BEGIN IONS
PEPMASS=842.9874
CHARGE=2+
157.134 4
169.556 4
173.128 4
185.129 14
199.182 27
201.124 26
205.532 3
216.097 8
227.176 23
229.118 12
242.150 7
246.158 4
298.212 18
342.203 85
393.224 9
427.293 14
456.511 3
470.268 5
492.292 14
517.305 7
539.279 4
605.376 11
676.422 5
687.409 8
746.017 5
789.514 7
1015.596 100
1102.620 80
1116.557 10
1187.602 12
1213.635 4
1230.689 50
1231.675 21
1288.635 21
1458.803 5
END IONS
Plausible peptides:
1) LLDIQSPELAIVFGR[Methyl]: highly likely, 90%
Modifications: methylation on R15 | Molecular formula: C78H129N19O22 | Calculated monoisotopic mass: 1683.9560 Da | Precursor mass error: +2.5 ppm | Matched intensity: 81% | Observed mass: 1683.960 Da | Residues the ladder does not order: P7-E8, G14-R15
What each peak is: 157.134 LA-CO internal, 185.129 LA internal, 199.182 a2, 201.124 LD-CO internal, 216.097 QS internal, 227.176 b2, 229.118 LD internal, 242.150 IQ internal, 246.158 y2, 298.212 LAI internal, 342.203 b3, 393.224 y3, 492.292 y4, 605.376 y5, 676.422 y6, 789.514 y7, 1015.596 y9, 1102.620 y10, 1213.635 y11-NH3, 1230.689 y11, 1458.803 y13

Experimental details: The specimen is from Bacillus subtilis subsp. subtilis str. 168. Sample details: strain: 168. Enzyme used for proteolysis: trypsin. Measurements were performed with Q Exactive as the instrument.